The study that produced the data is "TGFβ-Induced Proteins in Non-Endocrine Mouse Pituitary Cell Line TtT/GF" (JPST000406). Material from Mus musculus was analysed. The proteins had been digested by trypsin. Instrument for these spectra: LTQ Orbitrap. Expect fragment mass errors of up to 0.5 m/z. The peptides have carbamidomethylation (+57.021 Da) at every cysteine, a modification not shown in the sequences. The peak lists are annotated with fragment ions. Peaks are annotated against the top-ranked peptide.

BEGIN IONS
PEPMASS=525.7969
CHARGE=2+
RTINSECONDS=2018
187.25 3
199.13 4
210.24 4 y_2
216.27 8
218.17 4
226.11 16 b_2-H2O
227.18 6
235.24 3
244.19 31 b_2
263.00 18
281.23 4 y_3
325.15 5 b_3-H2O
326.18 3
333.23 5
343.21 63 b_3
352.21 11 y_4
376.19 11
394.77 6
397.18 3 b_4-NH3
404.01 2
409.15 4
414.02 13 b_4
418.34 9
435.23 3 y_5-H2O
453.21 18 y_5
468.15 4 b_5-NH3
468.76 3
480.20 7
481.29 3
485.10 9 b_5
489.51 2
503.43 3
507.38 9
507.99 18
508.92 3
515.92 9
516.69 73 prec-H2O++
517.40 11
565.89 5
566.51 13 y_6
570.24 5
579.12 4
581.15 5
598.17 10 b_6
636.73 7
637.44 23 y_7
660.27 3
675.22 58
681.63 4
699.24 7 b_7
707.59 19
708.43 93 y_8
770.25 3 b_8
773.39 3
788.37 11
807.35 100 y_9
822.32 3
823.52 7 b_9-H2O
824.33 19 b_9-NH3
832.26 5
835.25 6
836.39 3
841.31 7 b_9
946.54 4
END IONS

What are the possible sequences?
1. NEVAALTAAGK[Label:13C(6)] - near certain